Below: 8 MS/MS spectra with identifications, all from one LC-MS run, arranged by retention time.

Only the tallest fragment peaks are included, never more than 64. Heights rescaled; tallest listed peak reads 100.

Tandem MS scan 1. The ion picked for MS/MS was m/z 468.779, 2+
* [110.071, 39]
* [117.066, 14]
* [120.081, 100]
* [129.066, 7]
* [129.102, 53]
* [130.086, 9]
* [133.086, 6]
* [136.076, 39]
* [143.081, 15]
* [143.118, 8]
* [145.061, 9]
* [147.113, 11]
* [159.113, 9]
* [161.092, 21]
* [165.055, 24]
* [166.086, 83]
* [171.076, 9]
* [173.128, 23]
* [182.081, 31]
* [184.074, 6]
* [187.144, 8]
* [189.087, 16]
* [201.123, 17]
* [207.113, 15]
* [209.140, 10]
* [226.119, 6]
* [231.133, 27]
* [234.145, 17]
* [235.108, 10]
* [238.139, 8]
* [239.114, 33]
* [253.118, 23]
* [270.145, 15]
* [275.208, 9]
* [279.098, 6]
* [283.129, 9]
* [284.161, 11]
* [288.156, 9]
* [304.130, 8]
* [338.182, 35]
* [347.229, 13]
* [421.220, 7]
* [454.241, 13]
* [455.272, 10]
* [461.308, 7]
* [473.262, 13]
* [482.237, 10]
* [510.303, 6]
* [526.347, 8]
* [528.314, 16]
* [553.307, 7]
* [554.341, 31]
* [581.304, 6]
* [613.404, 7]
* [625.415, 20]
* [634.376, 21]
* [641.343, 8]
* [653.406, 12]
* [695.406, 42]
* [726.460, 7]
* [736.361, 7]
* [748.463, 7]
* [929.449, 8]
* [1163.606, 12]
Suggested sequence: AGISFSVKK (prob. 0.99)
Theoretical neutral mass: 935.5440 Da
Explained intensity: 21%
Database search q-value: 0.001
Measured neutral mass: 935.543 Da
Interpreted peaks:
* [110.071, 39] "none"
* [117.066, 14] "none"
* [120.081, 100] "imm. F"
* [129.066, 7] "b2"
* [129.102, 53] "y1-H2O"
* [130.086, 9] "y1-NH3"
* [133.086, 6] "none"
* [136.076, 39] "none"
* [143.081, 15] "none"
* [143.118, 8] "none"
* [145.061, 9] "none"
* [147.113, 11] "y1"
* [159.113, 9] "none"
* [161.092, 21] "none"
* [165.055, 24] "none"
* [166.086, 83] "none"
* [171.076, 9] "none"
* [173.128, 23] "none"
* [182.081, 31] "none"
* [184.074, 6] "none"
* [187.144, 8] "none"
* [189.087, 16] "none"
* [201.123, 17] "none"
* [207.113, 15] "none"
* [209.140, 10] "none"
* [226.119, 6] "none"
* [231.133, 27] "none"
* [234.145, 17] "none"
* [235.108, 10] "none"
* [238.139, 8] "none"
* [239.114, 33] "none"
* [253.118, 23] "none"
* [270.145, 15] "none"
* [275.208, 9] "y2"
* [279.098, 6] "none"
* [283.129, 9] "none"
* [284.161, 11] "none"
* [288.156, 9] "none"
* [304.130, 8] "none"
* [338.182, 35] "none"
* [347.229, 13] "none"
* [421.220, 7] "none"
* [454.241, 13] "none"
* [455.272, 10] "none"
* [461.308, 7] "y4"
* [473.262, 13] "none"
* [482.237, 10] "none"
* [510.303, 6] "none"
* [526.347, 8] "none"
* [528.314, 16] "none"
* [553.307, 7] "none"
* [554.341, 31] "none"
* [581.304, 6] "none"
* [613.404, 7] "none"
* [625.415, 20] "none"
* [634.376, 21] "none"
* [641.343, 8] "none"
* [653.406, 12] "none"
* [695.406, 42] "y6"
* [726.460, 7] "none"
* [736.361, 7] "none"
* [748.463, 7] "none"
* [929.449, 8] "none"
* [1163.606, 12] "none"

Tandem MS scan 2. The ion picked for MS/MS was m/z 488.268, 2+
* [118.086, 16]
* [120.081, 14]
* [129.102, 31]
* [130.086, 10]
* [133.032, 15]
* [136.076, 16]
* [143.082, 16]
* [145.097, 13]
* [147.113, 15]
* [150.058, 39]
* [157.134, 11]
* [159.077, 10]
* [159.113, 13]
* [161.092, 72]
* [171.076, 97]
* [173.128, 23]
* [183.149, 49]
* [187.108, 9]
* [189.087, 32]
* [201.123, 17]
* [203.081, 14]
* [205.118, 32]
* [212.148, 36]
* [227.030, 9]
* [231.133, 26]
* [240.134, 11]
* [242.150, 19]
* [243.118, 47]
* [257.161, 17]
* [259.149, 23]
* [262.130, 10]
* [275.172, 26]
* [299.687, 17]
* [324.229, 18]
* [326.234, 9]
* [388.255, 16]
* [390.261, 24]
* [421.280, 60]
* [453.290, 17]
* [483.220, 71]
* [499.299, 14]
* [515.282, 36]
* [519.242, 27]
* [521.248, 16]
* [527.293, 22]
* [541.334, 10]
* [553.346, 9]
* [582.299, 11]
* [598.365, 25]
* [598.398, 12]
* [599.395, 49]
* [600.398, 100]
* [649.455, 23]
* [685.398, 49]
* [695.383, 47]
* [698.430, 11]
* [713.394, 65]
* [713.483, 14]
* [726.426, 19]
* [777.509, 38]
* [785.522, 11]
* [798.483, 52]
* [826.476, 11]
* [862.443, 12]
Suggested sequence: IQREVSLM (prob. 0.90)
Theoretical neutral mass: 974.5219 Da
Explained intensity: 19%
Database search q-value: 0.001
Measured neutral mass: 974.521 Da
Interpreted peaks:
* [118.086, 16] "none"
* [120.081, 14] "none"
* [129.102, 31] "none"
* [130.086, 10] "none"
* [133.032, 15] "none"
* [136.076, 16] "none"
* [143.082, 16] "none"
* [145.097, 13] "none"
* [147.113, 15] "none"
* [150.058, 39] "y1"
* [157.134, 11] "none"
* [159.077, 10] "none"
* [159.113, 13] "none"
* [161.092, 72] "none"
* [171.076, 97] "none"
* [173.128, 23] "none"
* [183.149, 49] "none"
* [187.108, 9] "none"
* [189.087, 32] "none"
* [201.123, 17] "none"
* [203.081, 14] "none"
* [205.118, 32] "none"
* [212.148, 36] "none"
* [227.030, 9] "none"
* [231.133, 26] "none"
* [240.134, 11] "none"
* [242.150, 19] "b2"
* [243.118, 47] "none"
* [257.161, 17] "none"
* [259.149, 23] "none"
* [262.130, 10] "none"
* [275.172, 26] "none"
* [299.687, 17] "none"
* [324.229, 18] "none"
* [326.234, 9] "none"
* [388.255, 16] "none"
* [390.261, 24] "none"
* [421.280, 60] "none"
* [453.290, 17] "none"
* [483.220, 71] "none"
* [499.299, 14] "a4"
* [515.282, 36] "none"
* [519.242, 27] "none"
* [521.248, 16] "none"
* [527.293, 22] "b4"
* [541.334, 10] "none"
* [553.346, 9] "none"
* [582.299, 11] "none"
* [598.365, 25] "none"
* [598.398, 12] "none"
* [599.395, 49] "none"
* [600.398, 100] "none"
* [649.455, 23] "none"
* [685.398, 49] "a6"
* [695.383, 47] "b6-H2O"
* [698.430, 11] "none"
* [713.394, 65] "b6"
* [713.483, 14] "none"
* [726.426, 19] "none"
* [777.509, 38] "none"
* [785.522, 11] "none"
* [798.483, 52] "a7"
* [826.476, 11] "b7"
* [862.443, 12] "y7"

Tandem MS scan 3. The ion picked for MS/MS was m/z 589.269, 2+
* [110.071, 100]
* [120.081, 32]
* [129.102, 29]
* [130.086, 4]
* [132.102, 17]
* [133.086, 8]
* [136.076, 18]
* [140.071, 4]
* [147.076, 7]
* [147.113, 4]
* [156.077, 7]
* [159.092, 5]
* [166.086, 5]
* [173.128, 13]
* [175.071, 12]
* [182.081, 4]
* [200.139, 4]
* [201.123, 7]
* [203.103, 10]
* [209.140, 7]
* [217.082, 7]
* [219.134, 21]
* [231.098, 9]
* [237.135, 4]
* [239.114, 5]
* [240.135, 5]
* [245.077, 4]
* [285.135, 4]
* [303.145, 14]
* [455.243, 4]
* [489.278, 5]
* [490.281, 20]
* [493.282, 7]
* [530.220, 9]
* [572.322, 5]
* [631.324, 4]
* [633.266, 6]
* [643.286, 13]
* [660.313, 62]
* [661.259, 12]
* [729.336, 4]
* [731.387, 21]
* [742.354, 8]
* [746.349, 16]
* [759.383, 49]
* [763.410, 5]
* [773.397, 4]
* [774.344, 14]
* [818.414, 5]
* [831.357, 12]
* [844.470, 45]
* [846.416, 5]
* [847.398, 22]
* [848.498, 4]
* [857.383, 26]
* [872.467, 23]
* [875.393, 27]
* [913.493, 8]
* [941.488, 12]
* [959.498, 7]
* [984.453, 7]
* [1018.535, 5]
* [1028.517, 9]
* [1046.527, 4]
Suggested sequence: DEERMITHF (prob. 0.99)
Theoretical neutral mass: 1176.5234 Da
Explained intensity: 35%
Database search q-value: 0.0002
Measured neutral mass: 1176.523 Da
Interpreted peaks:
* [110.071, 100] "imm. H"
* [120.081, 32] "imm. F"
* [129.102, 29] "none"
* [130.086, 4] "none"
* [132.102, 17] "none"
* [133.086, 8] "none"
* [136.076, 18] "none"
* [140.071, 4] "none"
* [147.076, 7] "none"
* [147.113, 4] "none"
* [156.077, 7] "none"
* [159.092, 5] "none"
* [166.086, 5] "y1"
* [173.128, 13] "none"
* [175.071, 12] "none"
* [182.081, 4] "none"
* [200.139, 4] "none"
* [201.123, 7] "none"
* [203.103, 10] "none"
* [209.140, 7] "none"
* [217.082, 7] "a2"
* [219.134, 21] "none"
* [231.098, 9] "none"
* [237.135, 4] "none"
* [239.114, 5] "none"
* [240.135, 5] "none"
* [245.077, 4] "b2"
* [285.135, 4] "y2-H2O"
* [303.145, 14] "y2"
* [455.243, 4] "none"
* [489.278, 5] "none"
* [490.281, 20] "none"
* [493.282, 7] "none"
* [530.220, 9] "b4"
* [572.322, 5] "none"
* [631.324, 4] "none"
* [633.266, 6] "a5"
* [643.286, 13] "none"
* [660.313, 62] "none"
* [661.259, 12] "b5"
* [729.336, 4] "none"
* [731.387, 21] "none"
* [742.354, 8] "none"
* [746.349, 16] "a6"
* [759.383, 49] "none"
* [763.410, 5] "none"
* [773.397, 4] "none"
* [774.344, 14] "b6"
* [818.414, 5] "none"
* [831.357, 12] "none"
* [844.470, 45] "none"
* [846.416, 5] "none"
* [847.398, 22] "a7"
* [848.498, 4] "none"
* [857.383, 26] "b7-H2O"
* [872.467, 23] "none"
* [875.393, 27] "b7"
* [913.493, 8] "none"
* [941.488, 12] "none"
* [959.498, 7] "none"
* [984.453, 7] "none"
* [1018.535, 5] "none"
* [1028.517, 9] "none"
* [1046.527, 4] "none"

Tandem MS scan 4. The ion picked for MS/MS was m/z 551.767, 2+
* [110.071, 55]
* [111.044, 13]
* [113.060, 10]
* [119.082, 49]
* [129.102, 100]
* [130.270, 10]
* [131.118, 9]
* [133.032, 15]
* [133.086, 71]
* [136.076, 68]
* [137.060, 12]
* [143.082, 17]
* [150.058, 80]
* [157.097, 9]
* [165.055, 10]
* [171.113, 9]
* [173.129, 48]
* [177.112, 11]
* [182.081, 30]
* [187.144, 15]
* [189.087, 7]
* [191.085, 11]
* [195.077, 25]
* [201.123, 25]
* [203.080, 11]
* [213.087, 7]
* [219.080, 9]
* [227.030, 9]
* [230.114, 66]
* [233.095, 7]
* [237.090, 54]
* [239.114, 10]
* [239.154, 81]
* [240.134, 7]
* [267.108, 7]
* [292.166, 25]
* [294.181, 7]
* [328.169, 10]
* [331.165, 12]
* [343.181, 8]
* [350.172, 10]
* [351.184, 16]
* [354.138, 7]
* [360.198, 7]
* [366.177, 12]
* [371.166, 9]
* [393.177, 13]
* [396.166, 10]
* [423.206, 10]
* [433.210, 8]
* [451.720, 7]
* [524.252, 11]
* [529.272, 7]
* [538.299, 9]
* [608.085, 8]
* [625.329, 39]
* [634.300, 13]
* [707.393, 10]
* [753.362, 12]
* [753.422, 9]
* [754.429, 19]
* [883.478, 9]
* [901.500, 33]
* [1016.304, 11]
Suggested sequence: TQYKMTISM (prob. 0.99)
Theoretical neutral mass: 1101.5199 Da
Explained intensity: 27%
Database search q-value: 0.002
Measured neutral mass: 1101.519 Da
Interpreted peaks:
* [110.071, 55] "none"
* [111.044, 13] "none"
* [113.060, 10] "none"
* [119.082, 49] "none"
* [129.102, 100] "none"
* [130.270, 10] "none"
* [131.118, 9] "none"
* [133.032, 15] "none"
* [133.086, 71] "none"
* [136.076, 68] "imm. Y"
* [137.060, 12] "none"
* [143.082, 17] "none"
* [150.058, 80] "y1"
* [157.097, 9] "none"
* [165.055, 10] "none"
* [171.113, 9] "none"
* [173.129, 48] "none"
* [177.112, 11] "none"
* [182.081, 30] "none"
* [187.144, 15] "none"
* [189.087, 7] "none"
* [191.085, 11] "none"
* [195.077, 25] "none"
* [201.123, 25] "none"
* [203.080, 11] "none"
* [213.087, 7] "b2-NH3"
* [219.080, 9] "y2-H2O"
* [227.030, 9] "none"
* [230.114, 66] "b2"
* [233.095, 7] "none"
* [237.090, 54] "y2"
* [239.114, 10] "none"
* [239.154, 81] "none"
* [240.134, 7] "none"
* [267.108, 7] "none"
* [292.166, 25] "none"
* [294.181, 7] "none"
* [328.169, 10] "none"
* [331.165, 12] "none"
* [343.181, 8] "none"
* [350.172, 10] "y3"
* [351.184, 16] "none"
* [354.138, 7] "none"
* [360.198, 7] "none"
* [366.177, 12] "none"
* [371.166, 9] "none"
* [393.177, 13] "b3"
* [396.166, 10] "none"
* [423.206, 10] "int. YKM"
* [433.210, 8] "y4-H2O"
* [451.720, 7] "none"
* [524.252, 11] "int. YKMT"
* [529.272, 7] "none"
* [538.299, 9] "none"
* [608.085, 8] "none"
* [625.329, 39] "none"
* [634.300, 13] "b5-H2O"
* [707.393, 10] "none"
* [753.362, 12] "b6"
* [753.422, 9] "none"
* [754.429, 19] "none"
* [883.478, 9] "none"
* [901.500, 33] "none"
* [1016.304, 11] "none"

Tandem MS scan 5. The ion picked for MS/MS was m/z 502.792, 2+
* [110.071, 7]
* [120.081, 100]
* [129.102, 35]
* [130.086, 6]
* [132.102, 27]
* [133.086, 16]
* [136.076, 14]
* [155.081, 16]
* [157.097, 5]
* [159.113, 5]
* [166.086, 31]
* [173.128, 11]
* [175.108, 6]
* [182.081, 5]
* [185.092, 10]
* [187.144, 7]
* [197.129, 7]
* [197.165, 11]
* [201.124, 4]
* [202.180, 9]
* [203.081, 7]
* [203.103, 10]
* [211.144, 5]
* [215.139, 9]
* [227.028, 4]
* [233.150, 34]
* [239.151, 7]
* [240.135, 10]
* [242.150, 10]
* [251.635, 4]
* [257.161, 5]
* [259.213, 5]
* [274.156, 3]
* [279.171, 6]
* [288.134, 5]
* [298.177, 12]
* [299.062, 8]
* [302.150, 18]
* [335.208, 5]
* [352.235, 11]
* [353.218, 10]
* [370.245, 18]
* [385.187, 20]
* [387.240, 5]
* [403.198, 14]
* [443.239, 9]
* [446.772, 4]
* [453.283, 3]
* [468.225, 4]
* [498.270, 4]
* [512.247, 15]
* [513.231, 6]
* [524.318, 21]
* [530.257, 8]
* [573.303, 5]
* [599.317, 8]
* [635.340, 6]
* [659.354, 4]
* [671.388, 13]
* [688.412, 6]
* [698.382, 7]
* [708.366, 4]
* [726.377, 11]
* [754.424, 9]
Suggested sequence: KQLPGFTTL (prob. 0.99)
Theoretical neutral mass: 1003.5702 Da
Explained intensity: 43%
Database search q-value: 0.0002
Measured neutral mass: 1003.569 Da
Interpreted peaks:
* [110.071, 7] "none"
* [120.081, 100] "imm. F"
* [129.102, 35] "none"
* [130.086, 6] "none"
* [132.102, 27] "y1"
* [133.086, 16] "none"
* [136.076, 14] "none"
* [155.081, 16] "none"
* [157.097, 5] "none"
* [159.113, 5] "none"
* [166.086, 31] "none"
* [173.128, 11] "none"
* [175.108, 6] "none"
* [182.081, 5] "none"
* [185.092, 10] "none"
* [187.144, 7] "none"
* [197.129, 7] "none"
* [197.165, 11] "none"
* [201.124, 4] "none"
* [202.180, 9] "none"
* [203.081, 7] "none"
* [203.103, 10] "none"
* [211.144, 5] "none"
* [215.139, 9] "y2-H2O"
* [227.028, 4] "none"
* [233.150, 34] "y2"
* [239.151, 7] "b2-H2O"
* [240.135, 10] "b2-NH3"
* [242.150, 10] "none"
* [251.635, 4] "none"
* [257.161, 5] "b2"
* [259.213, 5] "none"
* [274.156, 3] "none"
* [279.171, 6] "none"
* [288.134, 5] "none"
* [298.177, 12] "none"
* [299.062, 8] "none"
* [302.150, 18] "int. PGF"
* [335.208, 5] "none"
* [352.235, 11] "b3-H2O"
* [353.218, 10] "b3-NH3"
* [370.245, 18] "b3"
* [385.187, 20] "none"
* [387.240, 5] "none"
* [403.198, 14] "int. PGFT"
* [443.239, 9] "none"
* [446.772, 4] "none"
* [453.283, 3] "none"
* [468.225, 4] "none"
* [498.270, 4] "none"
* [512.247, 15] "none"
* [513.231, 6] "none"
* [524.318, 21] "b5"
* [530.257, 8] "none"
* [573.303, 5] "none"
* [599.317, 8] "none"
* [635.340, 6] "y6"
* [659.354, 4] "none"
* [671.388, 13] "b6"
* [688.412, 6] "none"
* [698.382, 7] "none"
* [708.366, 4] "none"
* [726.377, 11] "none"
* [754.424, 9] "b7-H2O"

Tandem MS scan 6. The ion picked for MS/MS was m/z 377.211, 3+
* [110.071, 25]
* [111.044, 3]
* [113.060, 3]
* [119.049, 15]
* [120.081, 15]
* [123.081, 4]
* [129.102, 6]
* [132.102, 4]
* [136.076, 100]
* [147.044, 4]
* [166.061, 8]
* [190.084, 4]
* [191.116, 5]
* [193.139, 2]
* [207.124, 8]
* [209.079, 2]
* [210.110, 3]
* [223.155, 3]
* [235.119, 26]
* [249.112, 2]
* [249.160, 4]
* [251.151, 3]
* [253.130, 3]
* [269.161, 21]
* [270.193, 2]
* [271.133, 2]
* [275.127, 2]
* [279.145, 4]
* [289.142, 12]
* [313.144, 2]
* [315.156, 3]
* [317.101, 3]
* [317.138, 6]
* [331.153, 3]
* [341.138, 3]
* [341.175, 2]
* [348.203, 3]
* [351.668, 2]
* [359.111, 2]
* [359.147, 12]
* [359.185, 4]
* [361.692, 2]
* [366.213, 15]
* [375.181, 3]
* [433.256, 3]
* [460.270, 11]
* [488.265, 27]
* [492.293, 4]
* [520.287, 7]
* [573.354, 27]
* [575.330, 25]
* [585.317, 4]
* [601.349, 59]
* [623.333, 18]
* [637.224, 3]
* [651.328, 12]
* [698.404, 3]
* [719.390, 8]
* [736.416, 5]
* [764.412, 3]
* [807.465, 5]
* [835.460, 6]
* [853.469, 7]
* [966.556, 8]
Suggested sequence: YLRSMIPHL (prob. 0.99)
Theoretical neutral mass: 1128.6114 Da
Explained intensity: 46%
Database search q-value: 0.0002
Measured neutral mass: 1128.611 Da
Interpreted peaks:
* [110.071, 25] "imm. H"
* [111.044, 3] "none"
* [113.060, 3] "none"
* [119.049, 15] "none"
* [120.081, 15] "none"
* [123.081, 4] "none"
* [129.102, 6] "none"
* [132.102, 4] "y1"
* [136.076, 100] "imm. Y"
* [147.044, 4] "none"
* [166.061, 8] "none"
* [190.084, 4] "none"
* [191.116, 5] "none"
* [193.139, 2] "none"
* [207.124, 8] "none"
* [209.079, 2] "none"
* [210.110, 3] "none"
* [223.155, 3] "none"
* [235.119, 26] "none"
* [249.112, 2] "none"
* [249.160, 4] "a2"
* [251.151, 3] "y2-H2O"
* [253.130, 3] "none"
* [269.161, 21] "y2"
* [270.193, 2] "none"
* [271.133, 2] "none"
* [275.127, 2] "none"
* [279.145, 4] "none"
* [289.142, 12] "none"
* [313.144, 2] "none"
* [315.156, 3] "none"
* [317.101, 3] "none"
* [317.138, 6] "none"
* [331.153, 3] "none"
* [341.138, 3] "none"
* [341.175, 2] "none"
* [348.203, 3] "y3-H2O"
* [351.668, 2] "none"
* [359.111, 2] "none"
* [359.147, 12] "none"
* [359.185, 4] "none"
* [361.692, 2] "none"
* [366.213, 15] "y3"
* [375.181, 3] "int. RSM"
* [433.256, 3] "b3"
* [460.270, 11] "none"
* [488.265, 27] "int. LRSM"
* [492.293, 4] "a4"
* [520.287, 7] "b4"
* [573.354, 27] "none"
* [575.330, 25] "none"
* [585.317, 4] "none"
* [601.349, 59] "none"
* [623.333, 18] "a5"
* [637.224, 3] "none"
* [651.328, 12] "b5"
* [698.404, 3] "none"
* [719.390, 8] "none"
* [736.416, 5] "a6"
* [764.412, 3] "b6"
* [807.465, 5] "none"
* [835.460, 6] "y7-H2O"
* [853.469, 7] "y7"
* [966.556, 8] "y8"

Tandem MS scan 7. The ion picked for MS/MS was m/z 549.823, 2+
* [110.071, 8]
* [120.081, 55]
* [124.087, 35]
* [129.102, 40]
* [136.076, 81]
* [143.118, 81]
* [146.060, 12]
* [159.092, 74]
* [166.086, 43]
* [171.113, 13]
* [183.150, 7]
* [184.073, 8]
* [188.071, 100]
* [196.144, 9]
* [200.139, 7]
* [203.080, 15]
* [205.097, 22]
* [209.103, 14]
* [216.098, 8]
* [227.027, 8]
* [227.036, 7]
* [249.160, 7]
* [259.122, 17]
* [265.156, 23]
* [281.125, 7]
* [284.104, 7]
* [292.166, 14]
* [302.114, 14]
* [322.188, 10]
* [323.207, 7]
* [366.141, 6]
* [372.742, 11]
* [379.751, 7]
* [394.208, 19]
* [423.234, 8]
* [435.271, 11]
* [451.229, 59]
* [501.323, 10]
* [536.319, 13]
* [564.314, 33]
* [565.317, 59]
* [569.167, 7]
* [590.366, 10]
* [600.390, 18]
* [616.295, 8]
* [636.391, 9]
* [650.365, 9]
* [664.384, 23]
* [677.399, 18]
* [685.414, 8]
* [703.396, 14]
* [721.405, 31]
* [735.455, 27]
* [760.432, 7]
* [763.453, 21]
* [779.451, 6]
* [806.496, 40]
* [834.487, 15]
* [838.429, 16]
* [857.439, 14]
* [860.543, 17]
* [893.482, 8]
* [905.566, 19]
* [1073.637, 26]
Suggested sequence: GLYKKMIVF (prob. 0.99)
Theoretical neutral mass: 1097.6307 Da
Explained intensity: 31%
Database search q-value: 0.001
Measured neutral mass: 1097.631 Da
Interpreted peaks:
* [110.071, 8] "none"
* [120.081, 55] "imm. F"
* [124.087, 35] "none"
* [129.102, 40] "none"
* [136.076, 81] "imm. Y"
* [143.118, 81] "a2"
* [146.060, 12] "none"
* [159.092, 74] "none"
* [166.086, 43] "y1"
* [171.113, 13] "b2"
* [183.150, 7] "none"
* [184.073, 8] "none"
* [188.071, 100] "none"
* [196.144, 9] "none"
* [200.139, 7] "none"
* [203.080, 15] "none"
* [205.097, 22] "none"
* [209.103, 14] "none"
* [216.098, 8] "none"
* [227.027, 8] "none"
* [227.036, 7] "none"
* [249.160, 7] "none"
* [259.122, 17] "none"
* [265.156, 23] "y2"
* [281.125, 7] "none"
* [284.104, 7] "none"
* [292.166, 14] "none"
* [302.114, 14] "none"
* [322.188, 10] "none"
* [323.207, 7] "none"
* [366.141, 6] "none"
* [372.742, 11] "none"
* [379.751, 7] "none"
* [394.208, 19] "none"
* [423.234, 8] "none"
* [435.271, 11] "none"
* [451.229, 59] "none"
* [501.323, 10] "int. KKMI"
* [536.319, 13] "none"
* [564.314, 33] "none"
* [565.317, 59] "none"
* [569.167, 7] "none"
* [590.366, 10] "b5"
* [600.390, 18] "none"
* [616.295, 8] "none"
* [636.391, 9] "none"
* [650.365, 9] "none"
* [664.384, 23] "none"
* [677.399, 18] "none"
* [685.414, 8] "none"
* [703.396, 14] "b6-H2O"
* [721.405, 31] "b6"
* [735.455, 27] "none"
* [760.432, 7] "none"
* [763.453, 21] "none"
* [779.451, 6] "none"
* [806.496, 40] "a7"
* [834.487, 15] "b7"
* [838.429, 16] "none"
* [857.439, 14] "none"
* [860.543, 17] "none"
* [893.482, 8] "none"
* [905.566, 19] "none"
* [1073.637, 26] "none"

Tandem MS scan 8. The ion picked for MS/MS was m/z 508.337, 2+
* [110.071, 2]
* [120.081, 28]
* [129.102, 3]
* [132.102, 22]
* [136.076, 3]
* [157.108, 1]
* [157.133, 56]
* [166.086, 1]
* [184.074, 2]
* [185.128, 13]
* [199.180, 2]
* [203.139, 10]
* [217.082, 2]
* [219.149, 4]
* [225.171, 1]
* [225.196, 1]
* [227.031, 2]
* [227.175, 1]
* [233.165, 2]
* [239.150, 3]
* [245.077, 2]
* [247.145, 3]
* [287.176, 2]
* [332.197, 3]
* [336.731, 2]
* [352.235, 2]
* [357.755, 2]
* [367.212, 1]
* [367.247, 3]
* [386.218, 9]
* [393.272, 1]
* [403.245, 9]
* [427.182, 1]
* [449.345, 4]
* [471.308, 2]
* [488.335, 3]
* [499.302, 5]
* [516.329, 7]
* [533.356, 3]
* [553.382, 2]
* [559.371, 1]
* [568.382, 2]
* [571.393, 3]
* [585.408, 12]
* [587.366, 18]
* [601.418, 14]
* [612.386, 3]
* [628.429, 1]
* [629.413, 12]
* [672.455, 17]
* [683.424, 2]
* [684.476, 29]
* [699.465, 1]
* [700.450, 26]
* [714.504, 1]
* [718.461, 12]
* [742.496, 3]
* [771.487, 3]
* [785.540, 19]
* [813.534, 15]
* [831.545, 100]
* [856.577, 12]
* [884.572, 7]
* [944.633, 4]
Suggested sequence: ALFVRLLAL (prob. 0.95)
Theoretical neutral mass: 1014.6590 Da
Explained intensity: 78%
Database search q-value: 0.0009
Measured neutral mass: 1014.659 Da
Interpreted peaks:
* [110.071, 2] "none"
* [120.081, 28] "imm. F"
* [129.102, 3] "none"
* [132.102, 22] "y1"
* [136.076, 3] "none"
* [157.108, 1] "none"
* [157.133, 56] "a2"
* [166.086, 1] "none"
* [184.074, 2] "none"
* [185.128, 13] "b2"
* [199.180, 2] "int. LL-CO"
* [203.139, 10] "y2"
* [217.082, 2] "none"
* [219.149, 4] "int. FV-CO"
* [225.171, 1] "none"
* [225.196, 1] "none"
* [227.031, 2] "none"
* [227.175, 1] "int. LL"
* [233.165, 2] "none"
* [239.150, 3] "none"
* [245.077, 2] "none"
* [247.145, 3] "int. FV"
* [287.176, 2] "none"
* [332.197, 3] "b3"
* [336.731, 2] "none"
* [352.235, 2] "none"
* [357.755, 2] "none"
* [367.212, 1] "none"
* [367.247, 3] "none"
* [386.218, 9] "none"
* [393.272, 1] "none"
* [403.245, 9] "int. FVR"
* [427.182, 1] "none"
* [449.345, 4] "none"
* [471.308, 2] "none"
* [488.335, 3] "none"
* [499.302, 5] "none"
* [516.329, 7] "int. LFVR"
* [533.356, 3] "none"
* [553.382, 2] "none"
* [559.371, 1] "a5"
* [568.382, 2] "y5-NH3"
* [571.393, 3] "none"
* [585.408, 12] "y5"
* [587.366, 18] "b5"
* [601.418, 14] "none"
* [612.386, 3] "none"
* [628.429, 1] "none"
* [629.413, 12] "none"
* [672.455, 17] "a6"
* [683.424, 2] "b6-NH3"
* [684.476, 29] "y6"
* [699.465, 1] "none"
* [700.450, 26] "b6"
* [714.504, 1] "none"
* [718.461, 12] "none"
* [742.496, 3] "none"
* [771.487, 3] "none"
* [785.540, 19] "a7"
* [813.534, 15] "b7"
* [831.545, 100] "y7"
* [856.577, 12] "a8"
* [884.572, 7] "b8"
* [944.633, 4] "y8"

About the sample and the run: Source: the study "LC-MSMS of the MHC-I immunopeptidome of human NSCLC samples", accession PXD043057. This sample is of Homo sapiens origin. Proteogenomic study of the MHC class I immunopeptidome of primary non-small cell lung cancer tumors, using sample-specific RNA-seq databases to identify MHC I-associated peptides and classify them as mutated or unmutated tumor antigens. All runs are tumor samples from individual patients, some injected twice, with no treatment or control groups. Recorded for this sample: material: lung tumor tissue; clinical group: non-small cell lung carcinoma; extract: MHC class I immunoprecipitation (W6/32), eluted peptides. The peptides were measured without protease digestion. The measurements were made on orbitrap.